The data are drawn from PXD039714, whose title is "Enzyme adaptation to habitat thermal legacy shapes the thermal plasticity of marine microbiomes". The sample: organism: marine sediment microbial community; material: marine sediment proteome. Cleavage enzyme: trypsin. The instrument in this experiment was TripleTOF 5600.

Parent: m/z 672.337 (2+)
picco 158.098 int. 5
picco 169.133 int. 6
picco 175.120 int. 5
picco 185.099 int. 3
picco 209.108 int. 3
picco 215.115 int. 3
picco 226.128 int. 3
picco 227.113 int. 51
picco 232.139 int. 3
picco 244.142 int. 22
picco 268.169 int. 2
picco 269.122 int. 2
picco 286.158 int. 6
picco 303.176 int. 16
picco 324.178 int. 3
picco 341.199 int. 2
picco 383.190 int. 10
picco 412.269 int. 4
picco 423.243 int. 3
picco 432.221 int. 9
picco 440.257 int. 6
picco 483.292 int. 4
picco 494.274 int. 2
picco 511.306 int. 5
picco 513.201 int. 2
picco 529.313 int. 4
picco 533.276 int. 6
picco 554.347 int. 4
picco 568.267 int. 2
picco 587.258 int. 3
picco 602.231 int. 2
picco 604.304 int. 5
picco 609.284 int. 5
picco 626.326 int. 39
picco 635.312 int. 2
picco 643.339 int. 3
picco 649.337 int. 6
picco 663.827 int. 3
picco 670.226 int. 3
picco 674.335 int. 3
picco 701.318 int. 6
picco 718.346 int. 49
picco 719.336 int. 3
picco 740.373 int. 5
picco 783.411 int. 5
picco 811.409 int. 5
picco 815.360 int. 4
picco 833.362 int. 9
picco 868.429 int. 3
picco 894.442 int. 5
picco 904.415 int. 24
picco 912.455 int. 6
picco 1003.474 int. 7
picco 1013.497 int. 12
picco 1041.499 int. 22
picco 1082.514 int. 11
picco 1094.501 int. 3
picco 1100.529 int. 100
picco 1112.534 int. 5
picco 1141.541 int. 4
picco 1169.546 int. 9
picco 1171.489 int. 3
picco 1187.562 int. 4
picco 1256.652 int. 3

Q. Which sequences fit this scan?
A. SRPVADNATEAGR (99%)

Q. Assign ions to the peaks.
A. 175.12: y1, 215.12: y2-NH3, 226.13: b2-H2O, 227.11: b2-NH3, 232.14: y2, 244.14: b2, 303.18: y3, 341.20: b3, 412.27: a4, 423.24: b4-NH3, 432.22: y4, 440.26: b4, 494.27: b5-NH3, 511.31: b5, 533.28: y5, 604.30: y6, 626.33: b6, 663.83: parent-NH3 2+, 701.32: y7-NH3, 718.35: y7, 740.37: b7, 783.41: a8, 811.41: b8, 815.36: y8-H2O, 833.36: y8, 894.44: b9-H2O, 904.42: y9, 912.46: b9, 1003.47: y10, 1013.50: a10, 1041.50: b10, 1082.51: y11-H2O, 1094.50: b11-H2O, 1100.53: y11, 1112.53: b11, 1169.55: b12, 1256.65: y12